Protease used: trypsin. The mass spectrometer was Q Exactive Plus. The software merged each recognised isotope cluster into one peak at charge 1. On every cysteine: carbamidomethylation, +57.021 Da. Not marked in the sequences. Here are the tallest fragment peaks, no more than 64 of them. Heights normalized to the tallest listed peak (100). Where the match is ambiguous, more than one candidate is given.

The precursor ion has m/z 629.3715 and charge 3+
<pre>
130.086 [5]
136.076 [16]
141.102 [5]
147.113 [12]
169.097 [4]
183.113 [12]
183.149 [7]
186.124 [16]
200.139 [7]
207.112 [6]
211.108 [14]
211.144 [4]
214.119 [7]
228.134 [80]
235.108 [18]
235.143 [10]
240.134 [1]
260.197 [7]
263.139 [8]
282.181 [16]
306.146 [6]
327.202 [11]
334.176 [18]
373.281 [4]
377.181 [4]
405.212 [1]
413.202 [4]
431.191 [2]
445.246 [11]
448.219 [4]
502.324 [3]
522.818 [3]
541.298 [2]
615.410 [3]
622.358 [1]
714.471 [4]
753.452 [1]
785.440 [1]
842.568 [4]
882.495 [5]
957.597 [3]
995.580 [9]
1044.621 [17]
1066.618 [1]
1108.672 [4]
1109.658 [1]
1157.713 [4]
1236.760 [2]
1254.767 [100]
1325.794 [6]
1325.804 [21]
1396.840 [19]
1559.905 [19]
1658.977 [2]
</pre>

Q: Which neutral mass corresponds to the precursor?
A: 1885.093 Da [(m/z − 1.00728) × 3].

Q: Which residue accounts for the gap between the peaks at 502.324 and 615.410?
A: Between the peaks lies a gap of 113.086, matching leucine or isoleucine (L/I), for which the residue mass is 113.084.

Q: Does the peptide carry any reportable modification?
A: No, none to report.

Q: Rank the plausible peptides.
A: INVYAAPLSDKVIELLK
Match probability: 99%

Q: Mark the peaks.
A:
130.09,y(1)-NH3
136.08,imm Y
141.10,internal AP-CO
147.11,y(1)
169.10,internal AP
183.15,internal PL-CO
186.12,internal NV-CO
200.14,a(2)
207.11,internal YA-CO
211.11,b(2)-NH3
211.14,internal PL
214.12,internal NV
228.13,b(2)
235.11,internal YA
235.14,internal VY-CO
240.13,internal AAP
260.20,y(2)
263.14,internal VY
282.18,internal APL
306.15,internal YAA
327.20,b(3)
334.18,internal VYA
373.28,y(3)
377.18,internal NVY
405.21,internal VYAA
413.20,internal PLSD
448.22,internal NVYA
502.32,y(4)
522.82,y(9)²⁺
541.30,internal PLSDK
615.41,y(5)
714.47,y(6)
842.57,y(7)
957.60,y(8)
1044.62,y(9)
1157.71,y(10)
1236.76,y(11)-H2O
1254.77,y(11)
1325.80,y(12)
1396.84,y(13)
1559.91,y(14)
1658.98,y(15)

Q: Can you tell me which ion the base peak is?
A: It is y(11) at m/z 1254.767: the last 11 residues (PLSDKVIELLK), charge 1+.

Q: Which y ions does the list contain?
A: y1, y2, y3, y4, y5, y6, y7, y8, y9, y10, y11, y12, y13, y14 and y15.

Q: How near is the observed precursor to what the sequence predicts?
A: theoretical_mz=629.3714; error=+0.1 ppm.